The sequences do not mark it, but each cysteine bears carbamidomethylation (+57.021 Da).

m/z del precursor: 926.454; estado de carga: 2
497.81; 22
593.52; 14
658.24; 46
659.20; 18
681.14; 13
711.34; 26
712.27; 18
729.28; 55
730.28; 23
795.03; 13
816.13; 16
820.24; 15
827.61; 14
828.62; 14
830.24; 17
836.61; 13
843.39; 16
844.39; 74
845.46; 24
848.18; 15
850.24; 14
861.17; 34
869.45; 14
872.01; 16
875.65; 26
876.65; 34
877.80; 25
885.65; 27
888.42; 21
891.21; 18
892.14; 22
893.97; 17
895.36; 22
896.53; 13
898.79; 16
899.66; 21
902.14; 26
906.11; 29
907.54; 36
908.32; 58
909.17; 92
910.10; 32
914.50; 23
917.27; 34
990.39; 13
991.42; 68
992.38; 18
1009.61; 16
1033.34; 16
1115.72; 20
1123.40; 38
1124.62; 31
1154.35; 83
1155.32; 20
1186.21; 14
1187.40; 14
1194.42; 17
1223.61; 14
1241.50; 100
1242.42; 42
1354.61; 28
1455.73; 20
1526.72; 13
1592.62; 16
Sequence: LPDATLSYFDAPDGELK - 95%
Modifications: none; Formula: C84H126N18O29; Monoisotopic mass: 1850.8938 Da; Explained intensity: 44%; Backbone bonds with an ion: 10 of 16; Neutral mass: 1850.893 Da
Interpreted peaks:
658.24	y6
729.28	y7
844.39	y8
991.42	y9
1154.35	y10
1241.50	y11
1354.61	y12
1455.73	y13
1526.72	y14
1123.40	b10
1194.42	b11
1592.62	b15
843.39	b8-18
990.39	b9-18
917.27	p-18(2+)
659.20	y6 13C
730.28	y7 13C
845.46	y8 13C
992.38	y9 13C
1155.32	y10 13C
1242.42	y11 13C

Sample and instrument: The digesting enzyme was trypsin. Precursors were fragmented using CID. The fragment scans are low resolution (about ±0.5 m/z).